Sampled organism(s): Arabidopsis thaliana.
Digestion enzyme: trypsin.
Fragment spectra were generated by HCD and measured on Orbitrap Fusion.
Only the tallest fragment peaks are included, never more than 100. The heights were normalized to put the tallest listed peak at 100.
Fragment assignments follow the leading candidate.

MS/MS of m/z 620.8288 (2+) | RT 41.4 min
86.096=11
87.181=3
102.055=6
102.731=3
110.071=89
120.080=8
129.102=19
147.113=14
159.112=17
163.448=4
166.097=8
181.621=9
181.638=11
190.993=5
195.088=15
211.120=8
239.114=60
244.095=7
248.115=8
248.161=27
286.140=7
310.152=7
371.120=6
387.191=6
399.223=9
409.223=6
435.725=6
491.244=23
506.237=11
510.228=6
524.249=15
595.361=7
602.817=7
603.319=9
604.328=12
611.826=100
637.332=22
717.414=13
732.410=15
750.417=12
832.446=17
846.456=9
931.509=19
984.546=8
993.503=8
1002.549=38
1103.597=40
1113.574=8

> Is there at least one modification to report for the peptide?
None to report.

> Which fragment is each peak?
611.826 (precursor-H2O^2+); 110.071 (immonium H); 239.114 (b2); 1103.597 (y10); 1002.549 (y9); 248.161 (y2); 491.244 (y4); 637.332 (b6); 931.509 (y8); 129.102 (y1-H2O); 832.446 (y7); 524.249 (b5); 732.410 (b7-H2O); 147.113 (y1); 717.414 (y6); 750.417 (b7); 604.328 (y5); 506.237 (b5-H2O); 86.096 (immonium L/I); 399.223 (int. AVDL); 846.456 (b8-H2O); 984.546 (y9-H2O); 211.120 (a2); 993.503 (b9); 244.095 (int. NE); 286.140 (int. AVD); 310.152 (b3); 409.223 (b4); 102.055 (immonium E); 387.191 (int. TAVD)

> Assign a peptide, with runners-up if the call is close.
HTAVDLINETK (almost certain)

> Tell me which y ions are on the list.
y1, y2, y4, y5, y6, y7, y8, y9 and y10.